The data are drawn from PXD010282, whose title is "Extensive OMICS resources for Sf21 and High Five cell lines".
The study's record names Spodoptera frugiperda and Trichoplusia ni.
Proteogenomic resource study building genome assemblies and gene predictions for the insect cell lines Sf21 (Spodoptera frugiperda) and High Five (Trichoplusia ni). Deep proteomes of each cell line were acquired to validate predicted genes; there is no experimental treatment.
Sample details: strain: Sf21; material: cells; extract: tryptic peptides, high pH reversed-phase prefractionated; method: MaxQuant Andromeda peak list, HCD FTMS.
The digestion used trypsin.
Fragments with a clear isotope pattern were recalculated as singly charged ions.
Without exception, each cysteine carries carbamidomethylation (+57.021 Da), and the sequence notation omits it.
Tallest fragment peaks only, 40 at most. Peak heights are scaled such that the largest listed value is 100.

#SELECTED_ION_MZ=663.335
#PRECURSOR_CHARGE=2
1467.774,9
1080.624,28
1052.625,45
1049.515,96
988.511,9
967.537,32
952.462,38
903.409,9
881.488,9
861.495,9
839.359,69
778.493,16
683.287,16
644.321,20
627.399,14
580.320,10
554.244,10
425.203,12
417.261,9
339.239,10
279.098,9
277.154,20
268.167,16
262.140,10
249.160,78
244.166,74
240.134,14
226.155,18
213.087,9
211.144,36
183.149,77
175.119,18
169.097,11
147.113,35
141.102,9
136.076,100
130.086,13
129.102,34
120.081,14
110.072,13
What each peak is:
  147.113 y1 +K
  262.140 y2 +D
  425.203 y3 +Y
  554.244 y4 +E
  683.287 y5 +E
  952.462 y8 +LGV
  1049.515 y9 +P
  277.154 b2 +YL
  129.102 y1-H2O
  130.086 y1-NH3
  249.160 a2
  268.167 internal PLG
  136.076 immonium Y
Leading candidate: YLPLGVEEYDK - 99%
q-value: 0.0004 | Precursor neutral mass: 1324.655 Da